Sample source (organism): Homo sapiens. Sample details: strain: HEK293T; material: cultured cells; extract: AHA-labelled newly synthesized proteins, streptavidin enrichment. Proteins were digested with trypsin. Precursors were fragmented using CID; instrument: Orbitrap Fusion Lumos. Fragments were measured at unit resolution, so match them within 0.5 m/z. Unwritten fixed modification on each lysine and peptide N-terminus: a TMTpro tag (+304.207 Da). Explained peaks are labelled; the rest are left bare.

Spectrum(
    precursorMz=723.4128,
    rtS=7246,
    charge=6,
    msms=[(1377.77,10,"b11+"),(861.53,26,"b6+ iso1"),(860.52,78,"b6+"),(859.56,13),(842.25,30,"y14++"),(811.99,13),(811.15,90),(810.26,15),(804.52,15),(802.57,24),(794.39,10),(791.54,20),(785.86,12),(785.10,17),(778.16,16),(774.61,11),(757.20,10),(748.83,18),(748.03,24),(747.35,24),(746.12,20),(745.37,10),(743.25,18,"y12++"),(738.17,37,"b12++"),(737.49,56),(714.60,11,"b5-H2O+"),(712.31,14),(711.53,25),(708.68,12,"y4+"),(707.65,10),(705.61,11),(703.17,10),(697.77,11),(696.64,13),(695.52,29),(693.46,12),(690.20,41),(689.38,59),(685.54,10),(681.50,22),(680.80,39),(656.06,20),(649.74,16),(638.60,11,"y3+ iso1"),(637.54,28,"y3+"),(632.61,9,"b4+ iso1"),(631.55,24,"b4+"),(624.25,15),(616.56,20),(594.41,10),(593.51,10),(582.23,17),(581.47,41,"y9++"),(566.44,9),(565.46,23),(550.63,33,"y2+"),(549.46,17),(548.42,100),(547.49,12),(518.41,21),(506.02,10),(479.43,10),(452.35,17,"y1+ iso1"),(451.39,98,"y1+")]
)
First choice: ASPATQPPPLLPPSATGPDATVGGPAPTPLLPPSATASVK
How sure: 90%
Could also be: none
PTMs: only the fixed ones; Elemental formula: C184[13C]14H322N44[15N]4O59; Error: +7.1 ppm; Protein match: KH domain-containing, RNA-binding, signal transduction-associated protein 1 (KHDRBS1, Q07666); Location: 57-96; Species: Homo sapiens; Measured neutral mass: 4334.433 Da